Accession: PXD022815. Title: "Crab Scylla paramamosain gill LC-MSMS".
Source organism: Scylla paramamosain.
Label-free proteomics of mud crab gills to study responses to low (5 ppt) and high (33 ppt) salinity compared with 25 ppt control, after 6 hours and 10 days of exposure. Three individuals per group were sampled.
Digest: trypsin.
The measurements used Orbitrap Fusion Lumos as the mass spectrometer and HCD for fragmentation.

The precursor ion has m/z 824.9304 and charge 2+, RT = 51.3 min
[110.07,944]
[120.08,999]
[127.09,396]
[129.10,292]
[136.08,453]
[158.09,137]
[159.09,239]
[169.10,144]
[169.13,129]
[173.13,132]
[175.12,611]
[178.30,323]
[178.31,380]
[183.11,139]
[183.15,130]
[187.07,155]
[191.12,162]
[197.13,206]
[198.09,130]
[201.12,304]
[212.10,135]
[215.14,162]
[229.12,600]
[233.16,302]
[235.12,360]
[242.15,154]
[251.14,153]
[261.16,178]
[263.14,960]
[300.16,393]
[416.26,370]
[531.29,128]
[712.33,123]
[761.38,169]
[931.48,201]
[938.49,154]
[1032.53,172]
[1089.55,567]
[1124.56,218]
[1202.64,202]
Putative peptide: LDAFLGTGLTEDQLR (almost certain, 98%)
Chemical formula: C72H117N19O25
Theoretical neutral mass: 1647.8468 Da
Error: -0.3 ppm
Cleavages seen: 10 of 14
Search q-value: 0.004
Precursor neutral mass: 1647.846 Da
Fragment ions: Imm-F at 120.08, y1-NH3+ at 158.09, y1+ at 175.12, int. DA at 187.07, int. LT-H2O at 197.13, a2+ at 201.12, int. LT at 215.14, b2+ at 229.12, int. FL-CO at 233.16, int. QL at 242.15, int. FL at 261.16, b3+ at 300.16, y3+ at 416.26, y4+ at 531.29, y6+ at 761.38, y8+ at 931.48, y9+ at 1032.53, y10+ at 1089.55, y11+ at 1202.64